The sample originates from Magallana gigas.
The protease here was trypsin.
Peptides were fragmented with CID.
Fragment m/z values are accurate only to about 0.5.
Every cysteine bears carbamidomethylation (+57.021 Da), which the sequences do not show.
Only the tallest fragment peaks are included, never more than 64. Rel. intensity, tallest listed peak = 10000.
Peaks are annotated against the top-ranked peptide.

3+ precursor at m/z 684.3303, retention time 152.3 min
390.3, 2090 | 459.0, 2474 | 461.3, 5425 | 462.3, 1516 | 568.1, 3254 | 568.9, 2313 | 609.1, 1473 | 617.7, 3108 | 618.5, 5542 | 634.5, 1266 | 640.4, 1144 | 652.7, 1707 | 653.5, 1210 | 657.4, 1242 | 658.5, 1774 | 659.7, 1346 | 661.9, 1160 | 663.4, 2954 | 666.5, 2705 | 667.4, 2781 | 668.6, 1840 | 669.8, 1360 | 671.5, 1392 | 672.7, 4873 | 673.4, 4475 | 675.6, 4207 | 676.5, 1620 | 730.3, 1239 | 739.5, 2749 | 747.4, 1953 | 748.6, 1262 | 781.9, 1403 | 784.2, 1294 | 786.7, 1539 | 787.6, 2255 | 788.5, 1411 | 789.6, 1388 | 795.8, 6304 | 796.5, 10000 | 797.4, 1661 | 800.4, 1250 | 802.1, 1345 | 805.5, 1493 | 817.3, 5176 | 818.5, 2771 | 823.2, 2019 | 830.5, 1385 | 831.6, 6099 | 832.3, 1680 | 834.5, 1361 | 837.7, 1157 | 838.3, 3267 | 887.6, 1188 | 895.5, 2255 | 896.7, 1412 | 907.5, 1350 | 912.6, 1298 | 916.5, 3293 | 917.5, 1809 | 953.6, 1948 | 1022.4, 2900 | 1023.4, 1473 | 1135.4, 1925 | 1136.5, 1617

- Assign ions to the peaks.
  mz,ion
390.3,y3
461.3,y4
817.3,y7
916.5,y8
459.0,y8++
652.7,y11++
838.3,y14++
747.4,b6
1022.4,b8
568.1,b9++
617.7,b10++
739.5,b12++
795.8,b13++
831.6,b14++
895.5,b15++
673.4,b11-H2O++
462.3,y4 M+1
818.5,y7 M+1
917.5,y8 M+1
1023.4,b8 M+1

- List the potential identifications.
  #1 QFTEQLCDIVENLAQDK [confident, 99%]

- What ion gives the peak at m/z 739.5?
  The annotation at m/z 739.5 is b12++, which stands for the first 12 residues (QFTEQLCDIVEN), charge 2+.

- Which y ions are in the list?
  y3, y4, y7, y8, y11 and y14.